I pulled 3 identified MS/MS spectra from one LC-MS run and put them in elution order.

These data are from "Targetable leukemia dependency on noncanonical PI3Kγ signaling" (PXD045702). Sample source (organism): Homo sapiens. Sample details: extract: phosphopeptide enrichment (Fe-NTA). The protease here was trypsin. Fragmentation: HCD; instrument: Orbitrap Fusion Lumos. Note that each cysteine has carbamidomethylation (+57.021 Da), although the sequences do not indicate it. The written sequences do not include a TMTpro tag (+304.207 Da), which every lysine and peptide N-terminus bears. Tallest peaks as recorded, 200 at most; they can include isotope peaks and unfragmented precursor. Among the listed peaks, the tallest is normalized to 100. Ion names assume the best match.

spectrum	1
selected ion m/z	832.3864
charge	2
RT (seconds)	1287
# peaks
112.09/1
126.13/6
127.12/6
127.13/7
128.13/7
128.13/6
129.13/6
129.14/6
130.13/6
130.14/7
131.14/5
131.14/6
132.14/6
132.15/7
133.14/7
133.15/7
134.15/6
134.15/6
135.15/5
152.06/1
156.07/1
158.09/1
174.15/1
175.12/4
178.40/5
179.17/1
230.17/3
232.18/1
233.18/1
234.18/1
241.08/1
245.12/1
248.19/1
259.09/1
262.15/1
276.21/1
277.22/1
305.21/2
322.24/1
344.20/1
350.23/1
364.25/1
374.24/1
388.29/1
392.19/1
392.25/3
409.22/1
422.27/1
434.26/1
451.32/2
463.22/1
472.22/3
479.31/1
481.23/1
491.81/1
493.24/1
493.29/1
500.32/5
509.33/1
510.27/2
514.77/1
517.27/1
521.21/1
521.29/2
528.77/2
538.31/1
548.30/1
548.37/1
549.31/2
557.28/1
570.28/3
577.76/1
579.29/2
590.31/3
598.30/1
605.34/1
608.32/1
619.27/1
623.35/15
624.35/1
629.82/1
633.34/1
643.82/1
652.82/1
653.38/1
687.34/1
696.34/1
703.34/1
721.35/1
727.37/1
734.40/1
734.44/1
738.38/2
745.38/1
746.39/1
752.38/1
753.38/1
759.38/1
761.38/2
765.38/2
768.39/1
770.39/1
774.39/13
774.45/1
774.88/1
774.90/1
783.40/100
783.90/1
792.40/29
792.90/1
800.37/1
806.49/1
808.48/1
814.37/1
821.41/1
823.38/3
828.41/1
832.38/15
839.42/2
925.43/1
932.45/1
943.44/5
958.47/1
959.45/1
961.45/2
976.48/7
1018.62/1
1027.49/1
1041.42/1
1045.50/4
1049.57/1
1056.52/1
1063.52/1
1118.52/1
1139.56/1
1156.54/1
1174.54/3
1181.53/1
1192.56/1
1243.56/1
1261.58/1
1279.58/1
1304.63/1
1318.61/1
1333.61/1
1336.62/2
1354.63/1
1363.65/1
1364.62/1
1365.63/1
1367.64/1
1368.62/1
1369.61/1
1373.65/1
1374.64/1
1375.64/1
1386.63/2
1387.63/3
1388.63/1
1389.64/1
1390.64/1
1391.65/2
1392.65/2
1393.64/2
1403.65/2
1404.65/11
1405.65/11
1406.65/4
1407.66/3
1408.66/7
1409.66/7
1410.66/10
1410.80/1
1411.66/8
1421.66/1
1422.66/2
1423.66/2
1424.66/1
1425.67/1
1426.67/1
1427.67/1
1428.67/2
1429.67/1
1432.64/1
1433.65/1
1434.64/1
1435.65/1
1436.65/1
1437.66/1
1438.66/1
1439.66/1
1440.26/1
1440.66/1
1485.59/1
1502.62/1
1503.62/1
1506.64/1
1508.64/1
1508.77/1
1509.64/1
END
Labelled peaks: y1 = 175.12, y2 = 262.15, y3 = 409.22, y4 = 510.27, y5 = 623.35, y6 = 738.38, y7 = 839.42, y8 = 976.48, b1 = 392.25, b2 = 521.29, b6 = 1041.42, b6 2+ = 521.21, b7 2+ = 577.76, y1-NH3 = 158.09, y2-NH3 = 245.12, y3-NH3 = 392.19, y4-NH3 = 493.24, y5-H2O = 605.34, y6-NH3 = 721.35, y7-H2O = 821.41, y8-H2O = 958.47, y8-NH3 = 959.45, y9-H3PO4 = 1045.50, y10-H3PO4 = 1174.54, b3-H3PO4 = 590.31, b4-H3PO4 = 727.37, b5-H3PO4 = 828.41, b6-H3PO4 = 943.44, b6-H3PO4 2+ = 472.22, b7-H3PO4 = 1056.52, b7-H3PO4 2+ = 528.77, b8-H3PO4 2+ = 579.29, b8-H2O 2+ = 619.27, b9-H3PO4 = 1304.63, b9-H3PO4 2+ = 652.82, b10-H3PO4 2+ = 696.34, a1 = 364.25, a2 = 493.29, p-H3PO4 2+ = 783.40, p-H2O 2+ = 823.38, p 2+ = 832.38, imm. R-NH3 = 112.09, intact tag = 305.21, reporter ion = 126.13, reporter ion = 127.12, reporter ion = 127.13, reporter ion = 128.13, reporter ion = 128.13, reporter ion = 129.13, reporter ion = 129.14, reporter ion = 130.13, reporter ion = 130.14, reporter ion = 131.14, reporter ion = 131.14, reporter ion = 132.14, reporter ion = 132.15, reporter ion = 133.14, reporter ion = 133.15, reporter ion = 134.15, reporter ion = 134.15, reporter ion = 135.15, y5 iso1 = 624.35, p-H3PO4 2+ iso1 = 783.90
Candidate peptides:
* SES[Phospho]HTDLTFSR (0.99)

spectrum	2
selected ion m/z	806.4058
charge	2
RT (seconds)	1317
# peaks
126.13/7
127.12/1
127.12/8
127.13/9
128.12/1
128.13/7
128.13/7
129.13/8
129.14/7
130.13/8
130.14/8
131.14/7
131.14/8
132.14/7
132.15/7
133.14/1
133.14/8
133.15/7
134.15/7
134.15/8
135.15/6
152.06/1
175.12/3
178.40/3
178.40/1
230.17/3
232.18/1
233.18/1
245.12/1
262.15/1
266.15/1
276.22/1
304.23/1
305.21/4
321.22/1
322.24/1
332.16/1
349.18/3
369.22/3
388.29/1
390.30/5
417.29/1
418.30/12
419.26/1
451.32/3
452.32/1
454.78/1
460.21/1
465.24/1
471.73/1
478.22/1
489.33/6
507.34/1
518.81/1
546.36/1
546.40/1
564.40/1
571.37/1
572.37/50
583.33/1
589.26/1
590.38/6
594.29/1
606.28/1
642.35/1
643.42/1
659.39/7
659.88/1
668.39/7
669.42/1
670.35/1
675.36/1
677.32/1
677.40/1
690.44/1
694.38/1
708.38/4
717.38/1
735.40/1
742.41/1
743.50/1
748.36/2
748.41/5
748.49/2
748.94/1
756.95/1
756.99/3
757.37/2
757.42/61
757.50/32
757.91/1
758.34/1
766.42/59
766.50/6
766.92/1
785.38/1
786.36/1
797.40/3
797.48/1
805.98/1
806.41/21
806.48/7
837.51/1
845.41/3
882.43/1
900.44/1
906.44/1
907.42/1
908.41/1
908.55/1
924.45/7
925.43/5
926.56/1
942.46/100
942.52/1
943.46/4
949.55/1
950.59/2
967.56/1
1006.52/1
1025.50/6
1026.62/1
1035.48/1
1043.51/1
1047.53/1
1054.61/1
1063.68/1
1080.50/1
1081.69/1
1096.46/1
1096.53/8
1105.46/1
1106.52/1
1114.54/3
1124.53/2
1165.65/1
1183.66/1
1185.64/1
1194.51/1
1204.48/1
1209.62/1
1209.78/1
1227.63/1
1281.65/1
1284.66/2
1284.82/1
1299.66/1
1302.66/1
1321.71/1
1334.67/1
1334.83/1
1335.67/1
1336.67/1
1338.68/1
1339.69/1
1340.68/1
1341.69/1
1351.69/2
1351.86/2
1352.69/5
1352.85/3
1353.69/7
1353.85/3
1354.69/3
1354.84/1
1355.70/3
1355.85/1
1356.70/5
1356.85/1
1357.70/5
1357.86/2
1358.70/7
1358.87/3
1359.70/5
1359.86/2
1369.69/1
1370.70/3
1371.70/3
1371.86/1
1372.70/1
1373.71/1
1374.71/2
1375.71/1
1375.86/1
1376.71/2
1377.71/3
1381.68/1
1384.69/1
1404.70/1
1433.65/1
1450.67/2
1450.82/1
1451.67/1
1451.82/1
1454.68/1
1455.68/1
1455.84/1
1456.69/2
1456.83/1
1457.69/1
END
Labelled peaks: y1 = 175.12, y2 = 262.15, y3 = 349.18, y4 = 478.22, y5 = 606.28, y6 = 677.32, y7 = 748.36, y8 = 845.41, y9 = 942.46, y9 2+ = 471.73, y11 = 1194.51, b1 = 418.30, b2 = 489.33, b3 = 670.35, b7 = 1006.52, y2-NH3 = 245.12, y3-NH3 = 332.16, y4-H2O = 460.21, y5-NH3 = 589.26, y9-H2O = 924.45, y9-NH3 = 925.43, y10-H3PO4 = 1025.50, y10-H2O = 1105.46, y11-H3PO4 = 1096.53, b3-H3PO4 = 572.37, b4-H3PO4 = 669.42, b6-H3PO4 = 837.51, b7-H3PO4 = 908.55, b9-H3PO4 = 1165.65, a1 = 390.30, a3 = 642.35, p-H3PO4 2+ = 757.42, p-H2O 2+ = 797.40, p 2+ = 806.41, internal PPA = 266.15, internal PPAAQ = 465.24, internal PPAAQE = 594.29, intact tag = 305.21, reporter ion = 126.13, reporter ion = 127.12, reporter ion = 127.12, reporter ion = 127.13, reporter ion = 128.12, reporter ion = 128.13, reporter ion = 128.13, reporter ion = 129.13, reporter ion = 129.14, reporter ion = 130.13, reporter ion = 130.14, reporter ion = 131.14, reporter ion = 131.14, reporter ion = 132.14, reporter ion = 132.15, reporter ion = 133.14, reporter ion = 133.14, reporter ion = 133.15, reporter ion = 134.15, reporter ion = 134.15, reporter ion = 135.15, p-H3PO4 2+ iso1 = 757.91, y9 iso1 = 943.46
Candidate peptides:
* LAT[Phospho]PPAAQESSR (0.99)

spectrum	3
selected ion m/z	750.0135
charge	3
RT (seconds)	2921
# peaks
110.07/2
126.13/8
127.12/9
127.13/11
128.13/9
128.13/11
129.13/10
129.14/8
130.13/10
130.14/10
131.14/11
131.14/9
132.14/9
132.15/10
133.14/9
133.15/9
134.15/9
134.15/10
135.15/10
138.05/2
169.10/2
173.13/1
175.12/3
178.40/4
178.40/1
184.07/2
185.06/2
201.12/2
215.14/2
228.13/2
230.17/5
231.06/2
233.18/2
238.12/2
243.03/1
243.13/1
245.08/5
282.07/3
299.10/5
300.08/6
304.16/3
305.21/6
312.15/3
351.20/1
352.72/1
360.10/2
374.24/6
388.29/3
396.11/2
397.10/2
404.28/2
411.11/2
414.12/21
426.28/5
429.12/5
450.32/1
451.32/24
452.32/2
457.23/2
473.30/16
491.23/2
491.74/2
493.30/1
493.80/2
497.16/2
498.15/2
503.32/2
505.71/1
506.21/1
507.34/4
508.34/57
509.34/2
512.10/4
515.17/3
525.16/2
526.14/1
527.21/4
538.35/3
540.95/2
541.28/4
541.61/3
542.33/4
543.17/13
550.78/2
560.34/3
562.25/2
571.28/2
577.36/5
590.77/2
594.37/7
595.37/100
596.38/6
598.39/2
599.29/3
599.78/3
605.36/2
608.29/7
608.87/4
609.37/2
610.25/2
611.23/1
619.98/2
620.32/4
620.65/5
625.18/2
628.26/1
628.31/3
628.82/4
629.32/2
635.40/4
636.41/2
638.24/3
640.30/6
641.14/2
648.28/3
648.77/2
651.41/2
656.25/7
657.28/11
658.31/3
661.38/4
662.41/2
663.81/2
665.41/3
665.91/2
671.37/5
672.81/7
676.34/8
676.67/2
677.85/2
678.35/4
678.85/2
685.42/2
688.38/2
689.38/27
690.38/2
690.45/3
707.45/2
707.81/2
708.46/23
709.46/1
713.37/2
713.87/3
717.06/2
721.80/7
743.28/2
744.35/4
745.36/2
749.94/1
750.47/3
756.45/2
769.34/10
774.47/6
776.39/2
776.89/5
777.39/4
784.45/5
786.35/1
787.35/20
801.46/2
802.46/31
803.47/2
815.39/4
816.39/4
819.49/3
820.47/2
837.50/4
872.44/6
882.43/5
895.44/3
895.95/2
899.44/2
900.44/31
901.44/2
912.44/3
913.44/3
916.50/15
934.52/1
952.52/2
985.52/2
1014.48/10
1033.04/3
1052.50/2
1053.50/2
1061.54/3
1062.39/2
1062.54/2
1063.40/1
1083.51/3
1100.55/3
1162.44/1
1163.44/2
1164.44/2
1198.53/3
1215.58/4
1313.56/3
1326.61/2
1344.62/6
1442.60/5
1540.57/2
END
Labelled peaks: y1 = 451.32, y2 = 508.34, y3 = 595.37, y4 = 708.46, y5 = 837.50, y6 = 952.52, b2 = 571.28, b3 = 658.31, b4 = 787.35, b5 = 900.44, b6 = 1014.48, b10 = 1540.57, y3-H2O = 577.36, y4-H2O = 690.45, y5-H2O = 819.49, y5-NH3 = 820.47, y6-H2O = 934.52, b2-H3PO4 = 473.30, b3-H3PO4 = 560.34, b3-H2O = 640.30, b4-H3PO4 = 689.38, b4-H2O = 769.34, b5-H3PO4 = 802.46, b5-H2O = 882.43, b6-H3PO4 = 916.50, b7-H3PO4 = 1083.51, b7-NH3 = 1164.44, b8-H3PO4 = 1198.53, b9-H3PO4 = 1313.56, b10-H3PO4 = 1442.60, a5 = 872.44, internal LS-CO = 173.13, internal LS = 201.12, internal EI-CO = 215.14, internal IN = 228.13, internal DD = 231.06, internal EI = 243.13, internal DE = 245.08, internal DDE = 360.10, internal NS[Phospho]DD = 512.10, intact tag = 305.21, reporter ion = 126.13, reporter ion = 127.12, reporter ion = 127.13, reporter ion = 128.13, reporter ion = 128.13, reporter ion = 129.13, reporter ion = 129.14, reporter ion = 130.13, reporter ion = 130.14, reporter ion = 131.14, reporter ion = 131.14, reporter ion = 132.14, reporter ion = 132.15, reporter ion = 133.14, reporter ion = 133.15, reporter ion = 134.15, reporter ion = 134.15, reporter ion = 135.15, y1 iso1 = 452.32, y2 iso1 = 509.34, y3 iso1 = 596.38, b4-H3PO4 iso1 = 690.38, y4 iso1 = 709.46, b5-H3PO4 iso1 = 803.47, b5 iso1 = 901.44
Candidate peptides:
* S[Phospho]VSEINS[Phospho]DDELSGK (0.99)